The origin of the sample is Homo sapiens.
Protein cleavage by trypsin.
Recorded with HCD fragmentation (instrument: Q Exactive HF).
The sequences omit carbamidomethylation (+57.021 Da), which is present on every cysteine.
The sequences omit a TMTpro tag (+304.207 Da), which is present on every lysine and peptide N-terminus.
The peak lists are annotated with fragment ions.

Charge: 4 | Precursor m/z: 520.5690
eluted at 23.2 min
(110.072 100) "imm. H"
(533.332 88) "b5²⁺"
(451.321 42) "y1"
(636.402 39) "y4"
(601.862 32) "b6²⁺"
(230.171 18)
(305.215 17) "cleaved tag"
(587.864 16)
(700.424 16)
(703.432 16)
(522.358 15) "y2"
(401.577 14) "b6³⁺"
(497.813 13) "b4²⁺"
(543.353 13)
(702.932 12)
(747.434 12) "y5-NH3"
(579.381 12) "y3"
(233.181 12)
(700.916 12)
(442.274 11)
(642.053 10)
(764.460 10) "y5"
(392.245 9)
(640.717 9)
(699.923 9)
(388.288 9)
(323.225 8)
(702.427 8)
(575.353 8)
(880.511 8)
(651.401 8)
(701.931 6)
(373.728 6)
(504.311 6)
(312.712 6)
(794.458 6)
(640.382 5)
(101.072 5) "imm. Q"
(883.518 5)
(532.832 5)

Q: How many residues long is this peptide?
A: 12 residues.

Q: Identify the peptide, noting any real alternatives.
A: EKAGAHLQGGAK
Probability: 99%

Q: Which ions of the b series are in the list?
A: b4, b5 and b6.

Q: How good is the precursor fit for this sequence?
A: The calculated m/z is 520.5677, so the error is +2.4 ppm.

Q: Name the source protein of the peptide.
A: Glyceraldehyde-3-phosphate dehydrogenase (GAPDH, P04406), residues 106 to 117.

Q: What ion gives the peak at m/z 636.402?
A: The signal at m/z 636.402 corresponds to y4, namely the last 4 residues (GGAK), charge 1+.